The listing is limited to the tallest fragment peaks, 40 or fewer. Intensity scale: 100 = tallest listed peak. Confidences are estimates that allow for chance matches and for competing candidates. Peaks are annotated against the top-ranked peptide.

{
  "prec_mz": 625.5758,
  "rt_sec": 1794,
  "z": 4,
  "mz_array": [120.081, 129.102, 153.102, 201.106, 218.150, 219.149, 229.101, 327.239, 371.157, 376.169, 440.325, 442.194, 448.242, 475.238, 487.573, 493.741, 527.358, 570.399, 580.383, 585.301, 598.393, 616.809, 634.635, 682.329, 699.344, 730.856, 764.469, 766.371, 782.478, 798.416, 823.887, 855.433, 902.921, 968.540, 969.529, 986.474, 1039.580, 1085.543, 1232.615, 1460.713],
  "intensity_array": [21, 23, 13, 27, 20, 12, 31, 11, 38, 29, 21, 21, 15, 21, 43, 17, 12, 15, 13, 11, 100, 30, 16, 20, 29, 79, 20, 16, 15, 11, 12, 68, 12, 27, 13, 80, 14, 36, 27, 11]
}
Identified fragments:
* 120.081 = F immonium
* 129.102 = y1-H2O
* 201.106 = internal-PM-CO
* 218.150 = y2
* 229.101 = internal-PM
* 327.239 = b3
* 371.157 = internal-PSAD
* 376.169 = internal-PMF
* 440.325 = b4
* 442.194 = internal-PSADA
* 448.242 = y4
* 475.238 = internal-PMFV
* 487.573 = y13+++
* 493.741 = y9++
* 527.358 = b5
* 570.399 = a6
* 580.383 = b6-H2O
* 585.301 = y5
* 598.393 = b6
* 616.809 = y11++
* 634.635 = y18+++
* 682.329 = y12++
* 699.344 = y6
* 730.856 = y13++
* 764.469 = b8-H2O
* 766.371 = y14++
* 782.478 = b8
* 798.416 = y7
* 823.887 = y15++
* 855.433 = y8
* 902.921 = y17++
* 968.540 = b10
* 986.474 = y9
* 1039.580 = b11
* 1085.543 = y10
* 1232.615 = y11
* 1460.713 = y13
Best hit: KVVISAPSADAPMFVMGVNHTEAK - 99%
Modified residues: none | Elemental formula: C110H179N29O33S2 | Calculated mass: 2498.2662 Da | Explained intensity: 96% | Cleavages seen: 19 of 23 | From protein: Glyceraldehyde-3-phosphate dehydrogenase (Celly_2598, F0R9S0) | Protein's organism: Cellulophaga lytica | Neutral mass: 2498.274 Da | Order taken from the database: K1-V3, T21-E22, A23-K24

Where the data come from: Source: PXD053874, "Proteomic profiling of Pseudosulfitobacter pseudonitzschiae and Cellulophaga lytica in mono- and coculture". The study's record names Cellulophaga lytica and Pseudosulfitobacter pseudonitzschiae. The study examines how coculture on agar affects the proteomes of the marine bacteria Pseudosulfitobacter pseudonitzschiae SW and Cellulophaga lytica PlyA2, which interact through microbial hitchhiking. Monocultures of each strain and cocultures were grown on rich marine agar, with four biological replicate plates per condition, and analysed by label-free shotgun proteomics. Recorded for this sample: material: cells from agar colonies; medium: RMAR agar (1.2% agar). Proteins were cut into peptides with trypsin. Which instrument and fragmentation? Orbitrap Exploris 480 and HCD.